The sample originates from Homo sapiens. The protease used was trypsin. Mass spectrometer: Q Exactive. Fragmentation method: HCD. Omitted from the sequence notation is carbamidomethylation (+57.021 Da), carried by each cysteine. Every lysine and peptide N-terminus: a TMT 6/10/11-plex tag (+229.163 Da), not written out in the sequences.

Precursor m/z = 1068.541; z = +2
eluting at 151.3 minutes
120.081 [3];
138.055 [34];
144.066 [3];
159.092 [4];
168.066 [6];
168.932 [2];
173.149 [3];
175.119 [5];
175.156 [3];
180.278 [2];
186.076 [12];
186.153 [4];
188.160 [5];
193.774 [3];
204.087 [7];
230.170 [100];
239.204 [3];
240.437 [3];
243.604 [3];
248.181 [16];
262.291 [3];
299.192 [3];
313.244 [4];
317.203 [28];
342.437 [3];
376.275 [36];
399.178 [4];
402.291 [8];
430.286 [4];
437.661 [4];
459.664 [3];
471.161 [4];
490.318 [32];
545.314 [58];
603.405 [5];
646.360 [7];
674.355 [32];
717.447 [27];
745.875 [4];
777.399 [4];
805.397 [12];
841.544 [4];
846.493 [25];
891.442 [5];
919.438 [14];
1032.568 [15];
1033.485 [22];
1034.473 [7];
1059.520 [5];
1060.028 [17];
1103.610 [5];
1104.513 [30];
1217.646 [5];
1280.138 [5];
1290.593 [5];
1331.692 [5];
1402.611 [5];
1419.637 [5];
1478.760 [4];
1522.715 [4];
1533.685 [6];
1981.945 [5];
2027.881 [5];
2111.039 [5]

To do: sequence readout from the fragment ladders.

The precursor at m/z 1068.541, charge 2+, has a neutral mass of 2135.067 Da.

y series (read from the C-terminus; start 19.018, water plus a proton):
y1 376.275: +357.257 = K(+229.16)
y2 490.318: +114.043 = N
y3 603.405: +113.087 = L/I
y4 717.447: +114.042 = N
y5 846.493: +129.046 = E
y6 1032.568: +186.075 = W
y7 1103.610: +71.042 = A
y8 1217.646: +114.036 = N
y9 1331.692: +114.046 = N
What remains between the final y ion and the whole peptide (MH+)? 804.38 = residues not identified by this step

b-ion series, N-terminus onward, starting at 1.007 (a proton):
b1 317.203: +316.196 = S with the terminal +229.16
b2 430.286: +113.083 = L/I
b3 545.314: +115.028 = D
b4 674.355: +129.041 = E
b5 805.397: +131.042 = M
b6 919.438: +114.041 = N
b7 1033.485: +114.047 = N
b8 1104.513: +71.028 = A
b9 1290.593: +186.080 = W
b10 1419.637: +129.044 = E
b11 1533.685: +114.048 = N
(MH+ - H2O) less the final b ion: 584.38 = residues not identified by this step

So the match is SIDEMNNAWENLNK, and its mass works out to 2135.072 Da. Telling L from I takes more than these masses.

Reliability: secure
Peak identities: 159.092 = Imm-W; 230.170 = whole tag; 317.203 = b1; 376.275 = y1; 402.291 = a2; 430.286 = b2; 490.318 = y2; 545.314 = b3; 603.405 = y3; 646.360 = a4; 674.355 = b4; 717.447 = y4; 777.399 = a5; 805.397 = b5; 846.493 = y5; 891.442 = a6; 919.438 = b6; 1032.568 = y6; 1033.485 = b7; 1060.028 = precursor-NH3++; 1103.610 = y7; 1104.513 = b8; 1217.646 = y8; 1290.593 = b9; 1331.692 = y9; 1402.611 = b10-NH3; 1419.637 = b10; 1533.685 = b11